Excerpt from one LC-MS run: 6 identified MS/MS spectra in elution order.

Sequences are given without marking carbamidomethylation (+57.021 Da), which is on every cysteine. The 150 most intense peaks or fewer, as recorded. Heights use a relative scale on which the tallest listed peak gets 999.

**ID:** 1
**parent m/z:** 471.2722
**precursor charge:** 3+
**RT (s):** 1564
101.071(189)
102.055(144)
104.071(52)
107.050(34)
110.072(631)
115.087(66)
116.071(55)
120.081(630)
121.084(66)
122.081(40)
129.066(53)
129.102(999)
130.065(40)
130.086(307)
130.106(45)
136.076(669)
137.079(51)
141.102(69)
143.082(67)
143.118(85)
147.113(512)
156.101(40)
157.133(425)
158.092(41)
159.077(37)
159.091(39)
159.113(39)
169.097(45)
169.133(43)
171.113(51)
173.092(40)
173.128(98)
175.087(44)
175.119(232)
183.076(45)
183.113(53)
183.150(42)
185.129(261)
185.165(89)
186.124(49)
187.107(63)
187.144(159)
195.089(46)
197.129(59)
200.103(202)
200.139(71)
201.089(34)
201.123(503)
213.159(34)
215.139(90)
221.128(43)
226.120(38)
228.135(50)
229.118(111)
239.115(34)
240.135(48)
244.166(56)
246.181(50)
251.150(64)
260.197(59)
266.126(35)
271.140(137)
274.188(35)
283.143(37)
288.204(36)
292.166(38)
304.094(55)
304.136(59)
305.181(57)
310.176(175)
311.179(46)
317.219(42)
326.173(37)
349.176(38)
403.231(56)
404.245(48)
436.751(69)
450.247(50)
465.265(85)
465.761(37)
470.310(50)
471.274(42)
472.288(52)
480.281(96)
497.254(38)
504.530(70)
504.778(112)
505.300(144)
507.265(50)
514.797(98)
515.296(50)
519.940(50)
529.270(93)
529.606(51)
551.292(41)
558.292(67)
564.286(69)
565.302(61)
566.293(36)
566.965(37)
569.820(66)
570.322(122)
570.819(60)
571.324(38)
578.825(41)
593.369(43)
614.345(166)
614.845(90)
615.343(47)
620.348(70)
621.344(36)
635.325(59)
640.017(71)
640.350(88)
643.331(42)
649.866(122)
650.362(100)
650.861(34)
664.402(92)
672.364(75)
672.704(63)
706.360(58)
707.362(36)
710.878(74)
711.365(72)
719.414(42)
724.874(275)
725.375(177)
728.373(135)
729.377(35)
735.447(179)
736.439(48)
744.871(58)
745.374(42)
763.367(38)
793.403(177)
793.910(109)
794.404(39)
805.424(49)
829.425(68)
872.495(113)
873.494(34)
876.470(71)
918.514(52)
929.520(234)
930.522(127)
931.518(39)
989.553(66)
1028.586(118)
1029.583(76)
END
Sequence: IAAQVGHAAIGLYK
Confidence: 0.99
Matched peaks: 147.113 y1, 310.176 y2, 480.281 y4, 593.369 y5, 664.402 y6, 735.447 y7, 872.495 y8, 436.751 y8^2, 929.520 y9, 465.265 y9^2, 1028.586 y10, 514.797 y10^2, 578.825 y11^2, 614.345 y12^2, 649.866 y13^2, 185.129 b2, 989.553 b11, 129.102 y1-H2O, 130.086 y1-NH3, 292.166 y2-H2O, 157.133 a2, 471.274 p^3, 266.126 internal GHA, 271.140 internal AAQ, 101.071 immonium Q, 110.072 immonium H, 136.076 immonium Y, 130.106 y1-H2O+i, 137.079 immonium Y+i, 311.179 y2+i, 515.296 y10^2+i, 614.845 y12^2+i, 615.343 y12^2+2i, 650.362 y13^2+i, 650.861 y13^2+2i, 873.494 y8+i, 930.522 y9+i, 931.518 y9+2i, 1029.583 y10+i

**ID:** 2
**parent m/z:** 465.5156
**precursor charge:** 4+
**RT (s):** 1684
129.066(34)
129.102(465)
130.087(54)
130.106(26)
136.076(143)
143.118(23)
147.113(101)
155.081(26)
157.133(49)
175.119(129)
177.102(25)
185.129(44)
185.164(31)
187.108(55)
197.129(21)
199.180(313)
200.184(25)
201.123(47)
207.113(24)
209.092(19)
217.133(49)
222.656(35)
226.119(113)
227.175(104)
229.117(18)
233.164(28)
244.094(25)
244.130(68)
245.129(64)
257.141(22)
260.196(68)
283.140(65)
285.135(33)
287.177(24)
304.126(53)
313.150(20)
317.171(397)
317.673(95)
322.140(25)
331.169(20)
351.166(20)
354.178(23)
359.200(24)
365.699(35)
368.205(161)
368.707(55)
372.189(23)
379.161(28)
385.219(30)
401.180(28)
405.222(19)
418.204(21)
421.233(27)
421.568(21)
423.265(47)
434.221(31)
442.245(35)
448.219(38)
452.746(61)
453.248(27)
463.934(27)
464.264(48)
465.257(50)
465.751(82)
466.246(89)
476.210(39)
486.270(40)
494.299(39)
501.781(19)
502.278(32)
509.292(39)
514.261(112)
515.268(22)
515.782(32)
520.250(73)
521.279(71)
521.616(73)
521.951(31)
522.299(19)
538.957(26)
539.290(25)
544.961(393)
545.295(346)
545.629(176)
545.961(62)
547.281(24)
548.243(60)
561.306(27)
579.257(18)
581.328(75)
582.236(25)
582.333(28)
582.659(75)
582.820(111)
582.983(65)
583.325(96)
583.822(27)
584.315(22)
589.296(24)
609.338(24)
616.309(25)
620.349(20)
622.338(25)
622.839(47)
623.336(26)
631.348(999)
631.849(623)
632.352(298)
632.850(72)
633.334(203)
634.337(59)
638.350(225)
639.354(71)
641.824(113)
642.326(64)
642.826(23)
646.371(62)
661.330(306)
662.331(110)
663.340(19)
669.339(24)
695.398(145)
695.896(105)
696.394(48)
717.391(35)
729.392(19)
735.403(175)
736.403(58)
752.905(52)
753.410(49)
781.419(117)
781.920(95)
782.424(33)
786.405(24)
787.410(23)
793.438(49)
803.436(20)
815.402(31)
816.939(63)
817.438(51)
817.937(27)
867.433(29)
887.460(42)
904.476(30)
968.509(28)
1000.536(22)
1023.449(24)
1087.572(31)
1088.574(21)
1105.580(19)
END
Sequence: ILAGDKPFITTEELRR
Confidence: 0.99
Matched peaks: 175.119 y1, 222.656 y3^2, 287.177 y4^2, 803.436 y6, 904.476 y7, 452.746 y7^2, 509.292 y8^2, 582.820 y9^2, 631.348 y10^2, 421.233 y10^3, 752.905 y12^2, 502.278 y12^3, 781.419 y13^2, 521.279 y13^3, 816.939 y14^2, 544.961 y14^3, 582.659 y15^3, 227.175 b2, 695.398 b7, 786.405 y6-NH3, 887.460 y7-NH3, 1000.536 y8-NH3, 622.338 y10-H2O^2, 622.839 y10-NH3^2, 581.328 b6-NH3, 199.180 a2, 620.349 p^3, 244.094 internal AGD, 372.189 internal AGDK, 200.184 a2+i, 421.568 y10^3+i, 453.248 y7^2+i, 521.616 y13^3+i, 521.951 y13^3+2i, 545.295 y14^3+i, 545.629 y14^3+2i, 545.961 y14^3+3i, 582.333 b6-NH3+i, 583.325 y9^2+i, 583.822 y9^2+2i, 623.336 y10-NH3^2+i, 631.849 y10^2+i, 632.352 y10^2+2i, 632.850 y10^2+3i, 753.410 y12^2+i, 781.920 y13^2+i, 782.424 y13^2+2i, 787.410 y6-NH3+i, 817.438 y14^2+i, 817.937 y14^2+2i

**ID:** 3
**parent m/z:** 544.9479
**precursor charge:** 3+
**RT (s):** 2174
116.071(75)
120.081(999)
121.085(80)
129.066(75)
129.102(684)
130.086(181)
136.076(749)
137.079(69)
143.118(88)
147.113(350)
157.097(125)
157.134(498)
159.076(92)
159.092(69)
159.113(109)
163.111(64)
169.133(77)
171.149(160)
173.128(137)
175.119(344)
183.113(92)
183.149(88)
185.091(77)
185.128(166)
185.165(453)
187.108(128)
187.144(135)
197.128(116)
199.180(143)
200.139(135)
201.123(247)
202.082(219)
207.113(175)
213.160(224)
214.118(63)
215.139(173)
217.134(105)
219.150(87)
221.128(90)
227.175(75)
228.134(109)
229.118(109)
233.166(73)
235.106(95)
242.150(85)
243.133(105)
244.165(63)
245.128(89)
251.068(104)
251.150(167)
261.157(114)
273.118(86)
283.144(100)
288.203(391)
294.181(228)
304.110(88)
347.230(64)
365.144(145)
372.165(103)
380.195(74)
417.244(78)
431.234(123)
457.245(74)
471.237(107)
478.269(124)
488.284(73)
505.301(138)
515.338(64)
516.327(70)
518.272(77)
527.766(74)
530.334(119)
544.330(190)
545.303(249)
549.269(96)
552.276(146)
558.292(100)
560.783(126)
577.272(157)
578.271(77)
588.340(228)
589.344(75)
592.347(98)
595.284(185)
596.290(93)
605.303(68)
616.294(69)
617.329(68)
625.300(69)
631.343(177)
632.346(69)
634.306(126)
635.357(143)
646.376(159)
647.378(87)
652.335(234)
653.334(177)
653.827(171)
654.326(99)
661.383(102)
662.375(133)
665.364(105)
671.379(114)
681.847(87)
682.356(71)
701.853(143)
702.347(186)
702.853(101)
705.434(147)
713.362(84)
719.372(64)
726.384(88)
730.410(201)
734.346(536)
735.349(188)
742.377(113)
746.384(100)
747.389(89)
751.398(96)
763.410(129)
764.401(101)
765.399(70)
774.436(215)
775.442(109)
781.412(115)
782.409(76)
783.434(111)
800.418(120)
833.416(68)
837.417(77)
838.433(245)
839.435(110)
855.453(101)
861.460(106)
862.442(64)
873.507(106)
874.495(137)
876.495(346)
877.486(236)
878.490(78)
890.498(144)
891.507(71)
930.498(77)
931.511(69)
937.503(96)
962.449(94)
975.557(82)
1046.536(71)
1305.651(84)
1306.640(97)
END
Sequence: AISNYFVSVM[Oxidation]ASSLK
Confidence: 0.99
Matched peaks: 147.113 y1, 347.230 y3, 505.301 y5, 652.335 y6, 751.398 y7, 838.433 y8, 937.503 y9, 781.412 y14^2, 185.128 b2, 549.269 b5, 129.102 y1-H2O, 130.086 y1-NH3, 588.340 y6-CH4SO, 774.436 y8-CH4SO, 873.507 y9-CH4SO, 157.134 a2, 244.165 a3, 365.144 internal SNY, 120.081 immonium F, 136.076 immonium Y, 121.085 immonium F+i, 137.079 immonium Y+i, 589.344 y6-CH4SO+i, 653.334 y6+i, 775.442 y8-CH4SO+i, 839.435 y8+i
Probable co-eluting peptide: LHENTIGVM[Oxidation]TNSPPYDFHMLNLR, 5+, precursor 543.87. Ions: 175.119 y1, 251.150 b2, 288.203 y2, 380.195 b3, 595.284 b5, 783.434 y6, 930.498 y7, 1305.651 y10

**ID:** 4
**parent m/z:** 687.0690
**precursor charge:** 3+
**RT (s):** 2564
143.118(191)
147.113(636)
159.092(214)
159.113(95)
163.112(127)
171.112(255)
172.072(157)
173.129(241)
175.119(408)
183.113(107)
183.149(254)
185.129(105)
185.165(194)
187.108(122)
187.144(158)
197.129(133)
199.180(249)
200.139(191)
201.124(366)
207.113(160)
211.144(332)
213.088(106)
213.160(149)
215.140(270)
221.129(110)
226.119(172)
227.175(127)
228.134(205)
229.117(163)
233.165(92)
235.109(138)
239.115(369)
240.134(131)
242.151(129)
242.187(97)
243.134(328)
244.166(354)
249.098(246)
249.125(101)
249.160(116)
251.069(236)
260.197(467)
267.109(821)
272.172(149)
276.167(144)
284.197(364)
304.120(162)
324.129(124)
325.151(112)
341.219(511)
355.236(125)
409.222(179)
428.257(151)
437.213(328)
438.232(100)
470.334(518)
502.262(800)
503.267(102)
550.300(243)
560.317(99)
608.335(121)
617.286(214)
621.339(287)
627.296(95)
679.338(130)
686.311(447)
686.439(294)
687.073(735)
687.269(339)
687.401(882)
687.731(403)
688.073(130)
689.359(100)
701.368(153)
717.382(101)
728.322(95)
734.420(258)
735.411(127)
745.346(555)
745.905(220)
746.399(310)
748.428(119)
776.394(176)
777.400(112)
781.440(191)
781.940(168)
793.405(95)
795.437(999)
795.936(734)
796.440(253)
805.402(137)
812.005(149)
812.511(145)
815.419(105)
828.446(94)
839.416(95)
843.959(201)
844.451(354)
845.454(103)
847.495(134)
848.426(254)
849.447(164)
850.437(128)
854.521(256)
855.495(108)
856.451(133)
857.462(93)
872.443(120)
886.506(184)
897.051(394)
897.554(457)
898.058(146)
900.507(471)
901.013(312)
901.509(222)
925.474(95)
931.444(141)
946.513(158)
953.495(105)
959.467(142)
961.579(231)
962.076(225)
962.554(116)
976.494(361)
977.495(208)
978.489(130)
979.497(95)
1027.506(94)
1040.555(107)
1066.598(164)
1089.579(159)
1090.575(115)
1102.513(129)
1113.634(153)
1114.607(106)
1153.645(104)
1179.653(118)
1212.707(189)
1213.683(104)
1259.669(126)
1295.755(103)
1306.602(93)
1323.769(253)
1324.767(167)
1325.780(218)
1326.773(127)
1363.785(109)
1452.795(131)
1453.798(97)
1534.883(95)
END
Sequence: HEGILAILVTDRDGVPLIK
Confidence: 0.99
Matched peaks: 147.113 y1, 260.197 y2, 187.144 y3^2, 470.334 y4, 1113.634 y10, 1212.707 y11, 1325.780 y12, 812.005 y15^2, 897.051 y17^2, 961.579 y18^2, 267.109 b2, 324.129 b3, 437.213 b4, 550.300 b5, 621.339 b6, 734.420 b7, 847.495 b8, 717.382 b13^2, 745.905 b14^2, 795.437 b15^2, 843.959 b16^2, 900.507 b17^2, 242.187 y2-H2O, 249.098 b2-H2O, 239.115 a2, 409.222 a4, 687.073 p^3, 355.236 internal GILA, 795.936 b15^2+i, 796.440 b15^2+2i, 812.511 y15^2+i, 897.554 y17^2+i, 898.058 y17^2+2i, 901.013 b17^2+i, 901.509 b17^2+2i, 962.076 y18^2+i, 1326.773 y12+i
Probable co-eluting peptide: IGLIQFCISPPK, 2+, precursor 686.89. Ions: 171.112 b2, 244.166 y2, 284.197 b3, 341.219 y3, 701.368 y6, 976.494 y8, 1089.579 y9

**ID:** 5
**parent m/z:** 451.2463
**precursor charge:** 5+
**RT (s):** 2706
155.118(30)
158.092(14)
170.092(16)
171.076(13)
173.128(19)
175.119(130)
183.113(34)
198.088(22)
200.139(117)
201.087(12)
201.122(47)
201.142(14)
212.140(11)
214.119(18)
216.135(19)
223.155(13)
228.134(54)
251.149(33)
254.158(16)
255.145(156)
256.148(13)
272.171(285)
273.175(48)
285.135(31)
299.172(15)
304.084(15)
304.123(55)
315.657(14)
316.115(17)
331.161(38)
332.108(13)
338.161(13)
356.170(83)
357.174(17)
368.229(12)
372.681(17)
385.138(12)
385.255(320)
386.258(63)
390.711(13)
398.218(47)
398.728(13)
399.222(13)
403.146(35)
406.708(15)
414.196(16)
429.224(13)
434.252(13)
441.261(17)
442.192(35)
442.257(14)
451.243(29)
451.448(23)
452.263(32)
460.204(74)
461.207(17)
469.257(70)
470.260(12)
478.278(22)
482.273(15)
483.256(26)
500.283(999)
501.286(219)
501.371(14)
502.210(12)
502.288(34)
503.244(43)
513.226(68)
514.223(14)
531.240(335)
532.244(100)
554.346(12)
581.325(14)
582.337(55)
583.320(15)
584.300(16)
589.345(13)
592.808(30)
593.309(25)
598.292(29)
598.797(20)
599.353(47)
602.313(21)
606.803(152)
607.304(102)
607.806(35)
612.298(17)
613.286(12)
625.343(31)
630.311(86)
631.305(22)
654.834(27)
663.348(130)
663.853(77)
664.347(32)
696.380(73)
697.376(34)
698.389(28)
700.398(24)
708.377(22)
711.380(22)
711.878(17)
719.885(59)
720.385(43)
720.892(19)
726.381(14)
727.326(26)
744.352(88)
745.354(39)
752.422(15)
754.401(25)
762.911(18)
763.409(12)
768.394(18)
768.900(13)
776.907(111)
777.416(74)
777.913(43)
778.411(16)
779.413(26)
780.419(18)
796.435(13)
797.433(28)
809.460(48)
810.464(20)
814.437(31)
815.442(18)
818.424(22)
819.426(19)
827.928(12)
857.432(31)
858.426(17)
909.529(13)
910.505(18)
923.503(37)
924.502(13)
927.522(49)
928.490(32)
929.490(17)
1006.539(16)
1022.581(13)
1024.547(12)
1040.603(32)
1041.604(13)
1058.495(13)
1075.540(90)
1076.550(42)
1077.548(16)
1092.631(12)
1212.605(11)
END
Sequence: KSDEAVNLAFHILNTVDIPR
Confidence: 0.99
Matched peaks: 175.119 y1, 272.171 y2, 385.255 y3, 500.283 y4, 599.353 y5, 700.398 y6, 814.437 y7, 927.522 y8, 1040.603 y9, 589.345 y10^2, 442.257 y11^3, 698.389 y12^2, 216.135 b2, 331.161 b3, 460.204 b4, 531.240 b5, 630.311 b6, 315.657 b6^2, 744.352 b7, 372.681 b7^2, 857.432 b8, 429.224 b8^2, 928.490 b9, 1075.540 b10, 1212.605 b11, 606.803 b11^2, 663.348 b12^2, 719.885 b13^2, 776.907 b14^2, 158.092 y1-NH3, 255.145 y2-NH3, 368.229 y3-NH3, 482.273 y4-H2O, 483.256 y4-NH3, 796.435 y7-H2O, 909.529 y8-H2O, 910.505 y8-NH3, 1022.581 y9-H2O, 442.192 b4-H2O, 513.226 b5-H2O, 514.223 b5-NH3, 612.298 b6-H2O, 613.286 b6-NH3, 727.326 b7-NH3, 1058.495 b10-NH3, 598.292 b11-NH3^2, 654.834 b12-NH3^2, 711.380 b13-NH3^2, 768.394 b14-NH3^2, 818.424 b15-H2O^2, 503.244 a5, 602.313 a6, 451.243 p^5, 173.128 internal TV-CO, 183.113 internal TV-H2O, 200.139 internal NL-CO, 201.087 internal EA, 201.122 internal TV, 214.119 internal VN, 223.155 internal HI-CO, 228.134 internal NL, 251.149 internal HI, 285.135 internal FH, 299.172 internal NLA, 316.115 internal DEA, 332.108 internal SDE, 356.170 internal AFH, 398.218 internal FHI, 403.146 internal SDEA, 414.196 internal EAVN, 469.257 internal LAFH, 478.278 internal HILN, 201.142 internal NL-CO+i, 256.148 y2-NH3+i, 273.175 y2+i, 357.174 internal AFH+i, 386.258 y3+i, 399.222 internal FHI+i, 451.448 p^5+i, 461.207 b4+i, 470.260 internal LAFH+i, 501.286 y4+i, 502.288 y4+2i, 532.244 b5+i, 598.797 b11-NH3^2+i, 607.304 b11^2+i, 607.806 b11^2+2i, 663.853 b12^2+i, 711.878 b13-NH3^2+i, 720.385 b13^2+i, 720.892 b13^2+2i, 745.354 b7+i, 768.900 b14-NH3^2+i, 777.416 b14^2+i, 777.913 b14^2+2i, 778.411 b14^2+3i, 815.442 y7+i, 929.490 b9+i, 1041.604 y9+i, 1076.550 b10+i, 1077.548 b10+2i

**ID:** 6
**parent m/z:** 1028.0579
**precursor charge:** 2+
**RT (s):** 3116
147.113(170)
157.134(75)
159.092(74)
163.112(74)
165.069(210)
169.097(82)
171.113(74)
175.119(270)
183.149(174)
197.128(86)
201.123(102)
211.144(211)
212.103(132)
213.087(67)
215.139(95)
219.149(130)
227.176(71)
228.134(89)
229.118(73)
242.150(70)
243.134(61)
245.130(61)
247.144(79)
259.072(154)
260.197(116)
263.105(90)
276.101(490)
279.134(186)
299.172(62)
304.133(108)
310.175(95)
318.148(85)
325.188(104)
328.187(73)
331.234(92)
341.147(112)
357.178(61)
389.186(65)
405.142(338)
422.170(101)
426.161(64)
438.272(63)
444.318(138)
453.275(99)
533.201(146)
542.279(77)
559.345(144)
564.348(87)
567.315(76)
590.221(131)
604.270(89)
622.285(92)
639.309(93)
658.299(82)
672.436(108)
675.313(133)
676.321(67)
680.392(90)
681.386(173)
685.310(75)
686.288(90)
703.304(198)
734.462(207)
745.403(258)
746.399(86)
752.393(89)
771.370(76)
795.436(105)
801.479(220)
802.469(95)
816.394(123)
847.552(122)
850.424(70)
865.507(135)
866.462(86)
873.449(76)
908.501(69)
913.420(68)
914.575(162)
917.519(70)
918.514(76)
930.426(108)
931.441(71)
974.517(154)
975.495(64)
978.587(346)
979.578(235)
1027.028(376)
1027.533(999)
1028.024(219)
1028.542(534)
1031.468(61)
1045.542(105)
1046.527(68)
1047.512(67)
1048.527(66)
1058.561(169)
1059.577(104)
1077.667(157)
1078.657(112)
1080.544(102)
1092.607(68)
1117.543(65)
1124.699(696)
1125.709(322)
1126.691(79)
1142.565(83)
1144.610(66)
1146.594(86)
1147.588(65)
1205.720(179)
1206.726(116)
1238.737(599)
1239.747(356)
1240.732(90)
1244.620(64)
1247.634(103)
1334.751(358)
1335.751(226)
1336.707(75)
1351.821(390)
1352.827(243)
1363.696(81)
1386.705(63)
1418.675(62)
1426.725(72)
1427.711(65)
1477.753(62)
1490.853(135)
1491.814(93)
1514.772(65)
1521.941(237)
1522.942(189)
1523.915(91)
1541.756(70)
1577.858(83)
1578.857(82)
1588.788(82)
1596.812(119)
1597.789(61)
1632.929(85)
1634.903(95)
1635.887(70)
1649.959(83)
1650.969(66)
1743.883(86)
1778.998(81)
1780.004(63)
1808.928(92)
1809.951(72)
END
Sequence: VFSSGSGVEQVMLGLYIIR
Confidence: 0.90
Matched peaks: 175.119 y1, 564.348 y4, 734.462 y6, 847.552 y7, 978.587 y8, 1077.667 y9, 1205.720 y10, 1334.751 y11, 1490.853 y13, 1577.858 y14, 1634.903 y15, 1808.928 y17, 247.144 b2, 622.285 b7, 604.270 b7-H2O, 219.149 a2, 1206.726 y10+i, 1335.751 y11+i, 1578.857 y14+i
Probable co-eluting peptide: M[Oxidation]QEQGLINPIIEIDLAIK, 2+, precursor 1027.56. Ions: 147.113 y1, 260.197 y2, 276.101 b2, 331.234 y3, 444.318 y4, 559.345 y5, 672.436 y6, 801.479 y7, 816.394 b7, 1124.699 y10, 1238.737 y11, 1351.821 y12, 1521.941 y14

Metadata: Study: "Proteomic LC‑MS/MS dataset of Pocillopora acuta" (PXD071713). The sample originates from Pocillopora acuta. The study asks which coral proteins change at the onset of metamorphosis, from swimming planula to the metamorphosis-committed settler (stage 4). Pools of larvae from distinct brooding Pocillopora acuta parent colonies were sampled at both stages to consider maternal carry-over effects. The sample: material: whole larvae (pool of 10); time: stage 4 settler. The proteins underwent trypsin digestion. Data were collected with HCD fragmentation on Q Exactive HF.